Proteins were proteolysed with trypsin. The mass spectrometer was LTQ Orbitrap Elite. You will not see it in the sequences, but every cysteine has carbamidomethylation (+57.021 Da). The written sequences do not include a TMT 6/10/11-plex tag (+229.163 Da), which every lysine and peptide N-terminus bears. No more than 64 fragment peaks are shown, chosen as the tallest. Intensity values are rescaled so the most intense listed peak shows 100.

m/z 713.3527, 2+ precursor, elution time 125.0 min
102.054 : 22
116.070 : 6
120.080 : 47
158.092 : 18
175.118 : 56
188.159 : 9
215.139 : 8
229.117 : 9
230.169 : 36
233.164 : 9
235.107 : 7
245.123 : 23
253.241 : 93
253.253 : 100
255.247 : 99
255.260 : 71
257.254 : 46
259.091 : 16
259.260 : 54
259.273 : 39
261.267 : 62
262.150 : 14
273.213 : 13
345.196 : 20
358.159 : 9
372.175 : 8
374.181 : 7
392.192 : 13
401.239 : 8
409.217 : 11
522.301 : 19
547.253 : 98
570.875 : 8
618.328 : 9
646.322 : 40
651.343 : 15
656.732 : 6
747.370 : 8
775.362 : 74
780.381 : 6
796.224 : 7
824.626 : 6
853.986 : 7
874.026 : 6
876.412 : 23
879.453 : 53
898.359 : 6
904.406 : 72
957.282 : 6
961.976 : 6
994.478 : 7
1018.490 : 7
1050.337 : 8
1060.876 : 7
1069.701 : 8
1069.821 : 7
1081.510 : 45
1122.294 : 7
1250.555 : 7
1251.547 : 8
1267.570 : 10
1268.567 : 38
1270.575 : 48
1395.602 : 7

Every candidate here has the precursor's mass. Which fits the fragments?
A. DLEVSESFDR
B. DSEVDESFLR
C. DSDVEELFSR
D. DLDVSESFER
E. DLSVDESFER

Best fit: C

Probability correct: 0.99
Labelled peaks:
* 175.118 = y1
* 262.150 = y2
* 409.217 = y3
* 522.301 = y4
* 651.343 = y5
* 780.381 = y6
* 879.453 = y7
* 994.478 = y8
* 1081.510 = y9
* 345.196 = b1
* 547.253 = b3
* 646.322 = b4
* 775.362 = b5
* 904.406 = b6
* 158.092 = y1-NH3
* 245.123 = y2-NH3
* 392.192 = y3-NH3
* 618.328 = a4
* 747.370 = a5
* 876.412 = a6
* 358.159 = internal VEE
* 372.175 = internal EEL
* 102.054 = E immonium
* 120.080 = F immonium
* 230.169 = tag ion